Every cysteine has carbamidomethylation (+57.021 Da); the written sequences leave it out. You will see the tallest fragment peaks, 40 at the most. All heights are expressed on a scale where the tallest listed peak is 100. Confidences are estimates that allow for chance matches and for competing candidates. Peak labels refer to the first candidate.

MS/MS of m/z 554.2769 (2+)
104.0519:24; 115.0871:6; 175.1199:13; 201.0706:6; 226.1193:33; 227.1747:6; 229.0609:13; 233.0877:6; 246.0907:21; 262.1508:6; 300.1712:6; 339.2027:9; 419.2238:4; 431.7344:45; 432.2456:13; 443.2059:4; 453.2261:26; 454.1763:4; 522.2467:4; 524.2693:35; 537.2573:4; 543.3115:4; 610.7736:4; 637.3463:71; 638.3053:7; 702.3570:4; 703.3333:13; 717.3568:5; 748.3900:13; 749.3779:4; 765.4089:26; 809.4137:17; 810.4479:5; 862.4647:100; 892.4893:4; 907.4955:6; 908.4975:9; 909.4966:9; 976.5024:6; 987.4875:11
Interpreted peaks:
175.1199 → y1
453.2261 → y3
524.2693 → y4
637.3463 → y5
765.4089 → y6
862.4647 → y7
431.7344 → y7++
976.5024 → y8
246.0907 → b2
748.3900 → y6-NH3
229.0609 → b2-NH3
454.1763 → b4-NH3
638.3053 → b6-NH3
226.1193 → internal PQ
339.2027 → internal PQL
104.0519 → imm. M
Peptide: MNPQLAFMR, confident, 99%
Calculated mass: 1106.5365 Da
Bond coverage: 7 of 8
Protein: Peroxisomal multifunctional enzyme type 2 (LOC101506635, A0A1S2Y5C4)
Organism: Cicer arietinum
Measured neutral mass: 1106.539 Da

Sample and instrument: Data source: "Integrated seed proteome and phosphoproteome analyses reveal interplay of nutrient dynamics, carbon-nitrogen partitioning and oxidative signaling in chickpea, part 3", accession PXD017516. The specimen is from Cicer arietinum. Proteins were cut into peptides with trypsin. Acquisition was done on TripleTOF 6600.